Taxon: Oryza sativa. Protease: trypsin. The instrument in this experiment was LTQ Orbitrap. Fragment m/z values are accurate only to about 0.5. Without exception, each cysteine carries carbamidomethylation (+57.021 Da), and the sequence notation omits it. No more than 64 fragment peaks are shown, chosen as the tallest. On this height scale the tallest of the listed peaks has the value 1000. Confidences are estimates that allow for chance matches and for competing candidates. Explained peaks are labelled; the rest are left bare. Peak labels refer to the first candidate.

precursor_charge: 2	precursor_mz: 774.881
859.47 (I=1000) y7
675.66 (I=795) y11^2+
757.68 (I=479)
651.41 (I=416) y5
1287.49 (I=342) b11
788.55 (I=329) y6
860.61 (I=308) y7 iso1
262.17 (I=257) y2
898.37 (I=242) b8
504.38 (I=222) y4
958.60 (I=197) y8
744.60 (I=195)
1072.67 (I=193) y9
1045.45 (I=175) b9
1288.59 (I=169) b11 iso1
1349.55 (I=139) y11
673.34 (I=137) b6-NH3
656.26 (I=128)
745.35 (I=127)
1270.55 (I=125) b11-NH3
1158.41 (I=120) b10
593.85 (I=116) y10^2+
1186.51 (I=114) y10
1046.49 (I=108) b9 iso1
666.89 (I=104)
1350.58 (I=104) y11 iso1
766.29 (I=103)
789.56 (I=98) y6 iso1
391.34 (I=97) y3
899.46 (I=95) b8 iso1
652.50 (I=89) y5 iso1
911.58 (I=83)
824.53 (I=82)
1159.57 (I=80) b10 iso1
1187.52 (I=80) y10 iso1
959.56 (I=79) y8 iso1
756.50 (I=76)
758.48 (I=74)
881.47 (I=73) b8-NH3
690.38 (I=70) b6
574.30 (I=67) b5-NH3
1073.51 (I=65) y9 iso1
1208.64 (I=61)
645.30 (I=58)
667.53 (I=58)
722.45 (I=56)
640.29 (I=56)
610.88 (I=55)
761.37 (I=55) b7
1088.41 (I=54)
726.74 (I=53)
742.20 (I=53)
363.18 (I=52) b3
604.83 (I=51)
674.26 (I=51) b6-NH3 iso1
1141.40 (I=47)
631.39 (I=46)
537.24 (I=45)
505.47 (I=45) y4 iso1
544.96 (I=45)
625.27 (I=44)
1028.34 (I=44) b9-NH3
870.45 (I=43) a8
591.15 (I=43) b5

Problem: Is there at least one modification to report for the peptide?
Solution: No, nothing to report.

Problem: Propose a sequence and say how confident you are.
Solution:
- AQYNNVAHFLESR: high

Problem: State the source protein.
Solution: Coatomer subunit beta'-1 (Os06g0143900, Q5VQ78), residues 617 to 629; it is shared, with other genes numbering 2.

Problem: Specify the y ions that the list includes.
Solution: y2, y3, y4, y5, y6, y7, y8, y9, y10 and y11.

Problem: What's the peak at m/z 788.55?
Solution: The ion y6 accounts for m/z 788.55: the last 6 residues (HFLESR), charge 1+.

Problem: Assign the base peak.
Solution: The ion y7 gives the peak at m/z 859.47; it corresponds to the last 7 residues (AHFLESR), charge 1+.